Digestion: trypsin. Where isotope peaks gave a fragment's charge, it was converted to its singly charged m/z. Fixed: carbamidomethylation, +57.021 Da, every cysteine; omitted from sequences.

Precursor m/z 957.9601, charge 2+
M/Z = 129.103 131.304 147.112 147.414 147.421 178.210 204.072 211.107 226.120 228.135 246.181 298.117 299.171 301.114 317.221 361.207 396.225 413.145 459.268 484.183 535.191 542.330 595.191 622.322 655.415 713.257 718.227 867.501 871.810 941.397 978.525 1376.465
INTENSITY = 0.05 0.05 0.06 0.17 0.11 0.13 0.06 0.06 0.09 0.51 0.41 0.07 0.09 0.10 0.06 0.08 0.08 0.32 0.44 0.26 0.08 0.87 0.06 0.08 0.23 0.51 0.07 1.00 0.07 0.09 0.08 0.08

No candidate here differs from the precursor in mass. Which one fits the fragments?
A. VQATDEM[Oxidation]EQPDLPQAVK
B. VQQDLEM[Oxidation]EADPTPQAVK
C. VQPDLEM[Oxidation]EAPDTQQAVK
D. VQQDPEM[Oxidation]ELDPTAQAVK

Answer: A
Matching the b and y ions to the spectrum gives 8 for A, 5 for B, 4 for C and 4 for D.

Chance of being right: 99%
Peak annotations: y1-H2O 129.103 | y1 147.112 | b2-NH3 211.107 | internal QP 226.120 | b2 228.135 | y2 246.181 | b3 299.171 | y3 317.221 | internal PQAV 396.225 | y5 542.330 | internal PDLPQA 622.322 | y6 655.415 | y8 867.501 | y9-NH3 978.525